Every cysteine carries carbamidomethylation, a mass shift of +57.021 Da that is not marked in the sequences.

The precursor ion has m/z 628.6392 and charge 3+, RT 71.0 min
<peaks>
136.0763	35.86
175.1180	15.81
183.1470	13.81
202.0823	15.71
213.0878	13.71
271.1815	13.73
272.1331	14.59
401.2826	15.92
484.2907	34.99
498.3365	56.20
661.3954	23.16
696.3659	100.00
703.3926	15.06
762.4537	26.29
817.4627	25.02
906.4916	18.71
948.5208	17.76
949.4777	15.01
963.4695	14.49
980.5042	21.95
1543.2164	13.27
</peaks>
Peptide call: SNETVEFEGETYPLIR
Probability correct: 90%
Chemical formula: C83H126N20O30; Calculated monoisotopic mass: 1882.8949 Da; Precursor error: +0.5 ppm; Intensity explained: 42%; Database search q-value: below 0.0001; Measured neutral mass: 1882.896 Da; Order not shown by the fragments: S1-N2, E3-E8, G9-E10
Fragment assignments:
y1	175.1180
y3	401.2826
y4	498.3365
y5	661.3954
y6	762.4537
y8	948.5208
b2	202.0823
y2-17	271.1815
immonium Y	136.0763

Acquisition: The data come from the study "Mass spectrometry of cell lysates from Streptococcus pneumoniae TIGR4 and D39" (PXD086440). The study's record names Streptococcus pneumoniae TIGR4 and Streptococcus pneumoniae D39. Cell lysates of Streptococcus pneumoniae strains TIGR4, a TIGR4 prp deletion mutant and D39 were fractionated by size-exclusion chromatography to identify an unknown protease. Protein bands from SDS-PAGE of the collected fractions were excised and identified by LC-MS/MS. Protein cleavage by trypsin. Analysis was carried out on Q Exactive HF.